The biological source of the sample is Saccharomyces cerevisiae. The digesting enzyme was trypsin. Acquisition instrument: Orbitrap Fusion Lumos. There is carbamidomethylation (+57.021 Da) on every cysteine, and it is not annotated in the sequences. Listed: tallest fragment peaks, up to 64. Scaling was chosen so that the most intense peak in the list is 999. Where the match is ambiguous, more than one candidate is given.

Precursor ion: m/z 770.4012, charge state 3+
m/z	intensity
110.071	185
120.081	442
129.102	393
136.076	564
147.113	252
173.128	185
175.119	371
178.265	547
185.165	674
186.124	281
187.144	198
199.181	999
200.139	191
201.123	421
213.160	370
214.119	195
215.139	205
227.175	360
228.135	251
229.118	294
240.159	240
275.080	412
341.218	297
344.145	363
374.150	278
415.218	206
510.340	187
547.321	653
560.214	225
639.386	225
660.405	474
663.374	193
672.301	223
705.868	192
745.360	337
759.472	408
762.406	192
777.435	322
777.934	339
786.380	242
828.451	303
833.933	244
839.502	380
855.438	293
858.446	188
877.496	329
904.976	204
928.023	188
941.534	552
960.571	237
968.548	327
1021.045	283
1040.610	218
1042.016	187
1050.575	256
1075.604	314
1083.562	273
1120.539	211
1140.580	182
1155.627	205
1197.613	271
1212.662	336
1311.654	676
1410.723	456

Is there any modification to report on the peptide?
No.

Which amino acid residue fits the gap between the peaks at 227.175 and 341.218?
The gap is 114.043, which matches asparagine (N), residue mass 114.043.

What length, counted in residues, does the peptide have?
20 residues in total.

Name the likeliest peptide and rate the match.
LINCVADIVNNDESIEHLLK
ID confidence: confident

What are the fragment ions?
110.071  immonium H
129.102  y1-H2O
147.113  y1
187.144  y3++
199.181  a2
227.175  b2
341.218  b3
374.150  internal NCV
510.340  y4
639.386  y5
705.868  y12++
762.406  y13++
786.380  b7
839.502  y7
855.438  y15++
904.976  y16++
968.548  y8
1042.016  y18++
1083.562  y9
1197.613  y10
1311.654  y11
1410.723  y12